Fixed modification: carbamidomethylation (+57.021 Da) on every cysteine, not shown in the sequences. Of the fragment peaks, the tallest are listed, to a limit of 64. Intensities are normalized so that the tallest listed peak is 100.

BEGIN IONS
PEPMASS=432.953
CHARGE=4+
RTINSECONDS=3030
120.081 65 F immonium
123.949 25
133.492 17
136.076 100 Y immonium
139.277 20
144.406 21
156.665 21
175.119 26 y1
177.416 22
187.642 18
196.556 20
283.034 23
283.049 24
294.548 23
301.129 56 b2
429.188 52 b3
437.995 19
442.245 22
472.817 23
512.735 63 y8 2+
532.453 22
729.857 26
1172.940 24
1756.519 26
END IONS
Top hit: YHQLYAFDRDMNR - highly likely, 90%
Elemental formula: C76H109N23O22S
Calculated mass: 1727.7838 Da
Matched intensity: 48%
From protein: 1,4-alpha-glucan branching enzyme (GBE1, A0A671V463)
Position in protein: 562-574
Taxon: Sparus aurata

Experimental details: Sample origin: Sparus aurata. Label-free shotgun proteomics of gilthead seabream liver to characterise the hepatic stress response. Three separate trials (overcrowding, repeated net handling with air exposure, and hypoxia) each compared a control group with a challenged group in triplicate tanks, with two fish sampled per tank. Sample conditions: material: liver; trial: hypoxia; time: 48 h. Proteolysis: trypsin. The measurements were made on Q Exactive.